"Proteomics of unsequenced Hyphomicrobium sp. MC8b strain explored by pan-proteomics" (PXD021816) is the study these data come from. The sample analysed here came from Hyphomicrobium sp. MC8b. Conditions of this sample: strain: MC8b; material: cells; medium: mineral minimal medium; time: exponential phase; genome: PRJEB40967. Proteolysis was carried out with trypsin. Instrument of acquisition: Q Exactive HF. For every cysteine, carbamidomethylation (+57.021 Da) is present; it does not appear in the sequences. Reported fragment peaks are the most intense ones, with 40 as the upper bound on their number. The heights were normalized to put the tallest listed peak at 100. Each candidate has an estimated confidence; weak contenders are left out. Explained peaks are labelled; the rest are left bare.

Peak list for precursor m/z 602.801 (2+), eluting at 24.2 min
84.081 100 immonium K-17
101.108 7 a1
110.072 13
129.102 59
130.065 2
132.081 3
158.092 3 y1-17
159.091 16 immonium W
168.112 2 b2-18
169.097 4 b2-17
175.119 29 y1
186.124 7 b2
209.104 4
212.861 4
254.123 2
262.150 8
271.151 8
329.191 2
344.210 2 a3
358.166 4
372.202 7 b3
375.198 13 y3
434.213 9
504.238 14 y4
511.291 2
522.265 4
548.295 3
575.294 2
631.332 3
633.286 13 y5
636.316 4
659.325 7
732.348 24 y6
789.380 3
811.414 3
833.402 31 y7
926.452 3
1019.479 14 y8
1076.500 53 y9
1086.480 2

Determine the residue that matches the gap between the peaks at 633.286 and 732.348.
A difference of 99.062 is observed; it matches valine (V), residue mass 99.068.

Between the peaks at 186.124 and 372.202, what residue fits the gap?
A gap of 186.078 fits tryptophan (W), residue mass 186.079.

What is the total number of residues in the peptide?
10 residues long.

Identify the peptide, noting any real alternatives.
1. KGWTVEEAER [99%]

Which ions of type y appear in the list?
y1, y3, y4, y5, y6, y7, y8 and y9.

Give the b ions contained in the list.
b2 and b3.